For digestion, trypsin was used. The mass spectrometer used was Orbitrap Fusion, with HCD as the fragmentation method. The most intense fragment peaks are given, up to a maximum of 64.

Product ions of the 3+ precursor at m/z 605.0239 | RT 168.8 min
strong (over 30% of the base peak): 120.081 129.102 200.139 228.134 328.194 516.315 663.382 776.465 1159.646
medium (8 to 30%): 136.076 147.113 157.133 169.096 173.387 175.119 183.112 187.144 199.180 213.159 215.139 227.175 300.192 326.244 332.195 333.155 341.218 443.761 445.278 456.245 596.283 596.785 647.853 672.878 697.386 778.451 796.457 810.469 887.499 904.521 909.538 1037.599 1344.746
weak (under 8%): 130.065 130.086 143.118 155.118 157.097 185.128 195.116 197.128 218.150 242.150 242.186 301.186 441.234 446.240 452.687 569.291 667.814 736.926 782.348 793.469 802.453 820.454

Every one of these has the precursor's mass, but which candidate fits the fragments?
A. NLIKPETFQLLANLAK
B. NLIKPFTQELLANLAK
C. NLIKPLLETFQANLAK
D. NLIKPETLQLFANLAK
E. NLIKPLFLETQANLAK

D, i.e. NLIKPETLQLFANLAK. Matched b and y ion counts: 11 for A, 10 for B, 10 for C, 17 for D and 10 for E.

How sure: 0.99
Marked peaks: Imm-F (120.081); y1-H2O (129.102); y1-NH3 (130.086); y1 (147.113); int. LA-CO (157.133); int. LA (185.128); int. TL-CO (187.144); int. TL-H2O (197.128); int. LI-CO (199.180); a2 (200.139); int. TL (215.139); y2 (218.150); int. LI (227.175); b2 (228.134); int. LQ (242.150); int. IK (242.186); y6 2+ (332.195); int. FAN (333.155); b3 (341.218); int. PETL (441.234); y4 (445.278); int. LFAN (446.240); int. KPET (456.245); y5 (516.315); int. PETLQ (569.291); y6 (663.382); y12 2+ (672.878); y13 2+ (736.926); y7 (776.465); b7-H2O (778.451); y14 2+ (793.469); b7 (796.457); y8-NH3 (887.499); y8 (904.521); b8 (909.538); b9 (1037.599); y12 (1344.746)